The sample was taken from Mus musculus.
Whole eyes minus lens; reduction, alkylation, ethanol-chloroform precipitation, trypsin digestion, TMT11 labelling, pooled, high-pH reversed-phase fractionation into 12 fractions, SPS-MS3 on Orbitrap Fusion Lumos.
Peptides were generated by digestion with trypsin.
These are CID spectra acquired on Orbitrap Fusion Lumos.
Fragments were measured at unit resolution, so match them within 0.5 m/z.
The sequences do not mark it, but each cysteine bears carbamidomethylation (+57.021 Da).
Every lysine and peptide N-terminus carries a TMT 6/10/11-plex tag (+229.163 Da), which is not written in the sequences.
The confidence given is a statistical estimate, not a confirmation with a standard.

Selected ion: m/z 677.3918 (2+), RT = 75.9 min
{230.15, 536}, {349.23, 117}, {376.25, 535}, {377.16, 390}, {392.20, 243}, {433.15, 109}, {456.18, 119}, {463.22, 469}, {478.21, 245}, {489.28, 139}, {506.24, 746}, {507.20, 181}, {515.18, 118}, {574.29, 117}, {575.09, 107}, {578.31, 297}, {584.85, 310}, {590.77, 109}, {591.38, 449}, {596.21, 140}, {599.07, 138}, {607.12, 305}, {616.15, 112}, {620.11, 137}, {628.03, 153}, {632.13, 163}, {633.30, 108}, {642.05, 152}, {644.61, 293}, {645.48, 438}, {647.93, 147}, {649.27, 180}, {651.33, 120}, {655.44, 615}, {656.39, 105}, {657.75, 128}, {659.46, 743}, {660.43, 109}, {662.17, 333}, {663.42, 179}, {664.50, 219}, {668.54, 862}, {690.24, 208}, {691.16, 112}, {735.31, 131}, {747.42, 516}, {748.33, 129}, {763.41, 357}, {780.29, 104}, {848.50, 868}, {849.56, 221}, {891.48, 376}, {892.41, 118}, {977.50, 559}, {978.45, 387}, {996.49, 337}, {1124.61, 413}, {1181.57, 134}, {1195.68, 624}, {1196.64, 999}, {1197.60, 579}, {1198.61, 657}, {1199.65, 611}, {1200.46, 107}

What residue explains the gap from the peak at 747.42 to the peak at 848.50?
Here the gap is 101.08, a match for threonine (T) with its residue mass of 101.05.

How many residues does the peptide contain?
Number of residues: 8.

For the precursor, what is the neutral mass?
Multiplying (m/z − 1.00728) by 2 gives a neutral mass of 1352.769 Da.

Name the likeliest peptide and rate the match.
FETGVQSK
P(correct): 99%

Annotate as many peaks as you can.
{"349.23": "a1", "376.25": "y1", "463.22": "y2", "478.21": "a2", "489.28": "y7^2+", "506.24": "b2", "507.20": "b2 M+1", "574.29": "y3-17", "591.38": "y3", "668.54": "p-18^2+", "747.42": "y5", "748.33": "y5 M+1", "763.41": "b5", "848.50": "y6", "849.56": "y6 M+1", "891.48": "b6", "892.41": "b6 M+1", "977.50": "y7"}